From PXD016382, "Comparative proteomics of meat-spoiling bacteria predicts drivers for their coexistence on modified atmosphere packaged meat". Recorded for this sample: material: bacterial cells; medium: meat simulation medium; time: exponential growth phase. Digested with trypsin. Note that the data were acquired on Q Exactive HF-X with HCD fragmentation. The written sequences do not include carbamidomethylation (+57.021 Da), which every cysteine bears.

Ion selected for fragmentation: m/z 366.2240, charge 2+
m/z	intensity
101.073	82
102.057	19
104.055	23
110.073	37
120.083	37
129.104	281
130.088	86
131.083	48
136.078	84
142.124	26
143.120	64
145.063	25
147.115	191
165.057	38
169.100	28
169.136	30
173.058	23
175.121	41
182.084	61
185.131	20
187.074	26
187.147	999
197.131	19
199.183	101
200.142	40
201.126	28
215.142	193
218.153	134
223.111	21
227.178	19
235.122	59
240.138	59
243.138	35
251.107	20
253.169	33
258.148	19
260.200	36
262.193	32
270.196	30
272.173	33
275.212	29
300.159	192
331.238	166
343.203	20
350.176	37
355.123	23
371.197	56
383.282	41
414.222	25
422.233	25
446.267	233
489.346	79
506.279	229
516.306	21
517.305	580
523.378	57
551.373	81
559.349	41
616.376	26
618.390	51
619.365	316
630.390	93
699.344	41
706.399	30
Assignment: TLADLAK (prob. 50%); else TIADLAK (prob. 50%)
These differ only by I and L, which have the same mass.
Marked peaks under the best match: [(129.104, "y1-H2O"), (130.088, "y1-NH3"), (147.115, "y1"), (185.131, "int(LA)"), (187.074, "int(AD)"), (187.147, "a2"), (197.131, "b2-H2O"), (200.142, "y2-H2O"), (201.126, "y2-NH3"), (215.142, "b2"), (218.153, "y2"), (300.159, "int(LAD)"), (331.238, "y3"), (371.197, "int(ADLA)"), (446.267, "y4"), (517.305, "y5"), (630.390, "y6")]